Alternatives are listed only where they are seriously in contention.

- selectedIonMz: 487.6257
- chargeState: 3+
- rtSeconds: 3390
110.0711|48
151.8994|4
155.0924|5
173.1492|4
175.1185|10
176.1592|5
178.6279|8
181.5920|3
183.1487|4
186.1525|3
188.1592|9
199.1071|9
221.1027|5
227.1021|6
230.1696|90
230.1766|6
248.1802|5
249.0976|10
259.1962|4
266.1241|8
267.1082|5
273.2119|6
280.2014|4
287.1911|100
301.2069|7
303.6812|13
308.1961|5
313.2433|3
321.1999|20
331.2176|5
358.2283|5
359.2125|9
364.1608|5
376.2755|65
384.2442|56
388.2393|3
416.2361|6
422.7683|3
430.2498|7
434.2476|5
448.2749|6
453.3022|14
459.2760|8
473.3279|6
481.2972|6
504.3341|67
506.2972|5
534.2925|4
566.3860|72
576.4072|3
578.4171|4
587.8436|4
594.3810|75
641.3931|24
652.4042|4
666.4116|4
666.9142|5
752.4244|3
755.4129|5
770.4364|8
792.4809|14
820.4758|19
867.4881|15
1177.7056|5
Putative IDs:
1. [TMT6plex]-GPPLPEHQK[TMT6plex] - very high
Modifications: a TMT 6/10/11-plex tag on the N-terminus and a TMT 6/10/11-plex tag on K9; Error: -0.0 ppm; Share of listed intensity explained: 79%; Measured neutral mass: 1459.855 Da
Fragment annotation: 376.2755 y1, 504.3341 y2, 641.3931 y3, 321.1999 y3 2+, 770.4364 y4, 867.4881 y5, 434.2476 y5 2+, 587.8436 y8 2+, 287.1911 b1, 384.2442 b2, 481.2972 b3, 594.3810 b4, 820.4758 b6, 752.4244 y4-H2O, 534.2925 b8-H2O 2+, 259.1962 a1, 453.3022 a3, 566.3860 a4, 792.4809 a6, 199.1071 PE-CO internal, 227.1021 PE internal, 249.0976 EH-H2O internal, 266.1241 HQ internal, 267.1082 EH internal, 308.1961 PPL internal, 364.1608 PEH internal, 110.0711 imm H, 230.1696 intact tag

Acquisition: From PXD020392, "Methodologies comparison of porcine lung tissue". Species sampled: Sus scrofa domesticus. The study compares lung proteomes of control pigs and pigs that breathed hydrogen sulfide, using this as a test case for MS2, SPS-MS3 and real-time-search MS3 acquisition of TMT-labelled peptides. All conditions are pooled in one TMT 11-plex, so each run holds a mix of control and H2S samples and differs only in acquisition method. Sample details: material: lung tissue; tmt mix: control and hydrogen sulfide inhalation lung samples; fraction: fraction 4. Proteins were digested with trypsin. Run on Orbitrap Fusion Lumos, fragmented with HCD.